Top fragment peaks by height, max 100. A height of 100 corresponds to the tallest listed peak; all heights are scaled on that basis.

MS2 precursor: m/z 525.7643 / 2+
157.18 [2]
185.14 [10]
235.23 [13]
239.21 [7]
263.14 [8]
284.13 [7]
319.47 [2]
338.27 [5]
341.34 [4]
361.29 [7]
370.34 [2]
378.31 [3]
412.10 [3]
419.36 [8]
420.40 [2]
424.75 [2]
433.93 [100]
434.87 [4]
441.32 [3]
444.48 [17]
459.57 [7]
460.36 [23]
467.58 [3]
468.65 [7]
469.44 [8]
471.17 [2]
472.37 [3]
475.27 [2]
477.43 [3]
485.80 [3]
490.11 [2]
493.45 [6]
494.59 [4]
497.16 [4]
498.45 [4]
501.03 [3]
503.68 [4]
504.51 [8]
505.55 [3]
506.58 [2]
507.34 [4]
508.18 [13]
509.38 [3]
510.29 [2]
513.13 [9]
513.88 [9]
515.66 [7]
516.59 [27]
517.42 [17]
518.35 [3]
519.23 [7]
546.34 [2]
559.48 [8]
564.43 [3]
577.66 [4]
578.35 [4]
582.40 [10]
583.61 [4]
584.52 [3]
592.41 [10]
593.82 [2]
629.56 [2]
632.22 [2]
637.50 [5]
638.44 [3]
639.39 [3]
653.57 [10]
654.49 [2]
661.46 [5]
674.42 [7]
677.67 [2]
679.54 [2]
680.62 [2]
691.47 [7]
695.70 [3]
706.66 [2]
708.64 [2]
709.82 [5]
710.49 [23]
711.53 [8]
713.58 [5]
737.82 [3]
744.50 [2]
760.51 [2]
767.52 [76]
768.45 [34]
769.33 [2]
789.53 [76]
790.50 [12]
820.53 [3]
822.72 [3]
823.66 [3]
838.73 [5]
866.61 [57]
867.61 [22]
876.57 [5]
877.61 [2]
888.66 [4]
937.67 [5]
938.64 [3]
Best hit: LAVGGADEYR
Certainty: 99%
Not ruled out: nothing close
Modified residues: none
Formula: C45H71N13O16
Explained intensity: 47%
Bond coverage: 8 of 9
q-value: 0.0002
Species: Selaginella moellendorffii
Precursor neutral mass: 1049.514 Da
Annotation: 338.27 -> y2, 582.40 -> y4, 653.57 -> y5, 710.49 -> y6, 767.52 -> y7, 866.61 -> y8, 433.93 -> y8++, 937.67 -> y9, 185.14 -> b2, 341.34 -> b4, 469.44 -> b6, 713.58 -> b8, 876.57 -> b9, 564.43 -> y4-H2O, 460.36 -> y9-H2O++, 654.49 -> y5 13C, 711.53 -> y6 13C, 768.45 -> y7 13C, 867.61 -> y8 13C, 877.61 -> b9 13C, 938.64 -> y9 13C

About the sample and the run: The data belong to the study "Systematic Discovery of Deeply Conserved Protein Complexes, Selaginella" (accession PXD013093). Taxonomy: Selaginella moellendorffii. Conditions of this sample: run type: fraction series; material: green tissue; extract: native protein extract, size exclusion chromatography; fraction: SEC fraction 03. Protease used: trypsin. Measured on Orbitrap Fusion Lumos. Expect fragment mass errors of up to 0.5 m/z.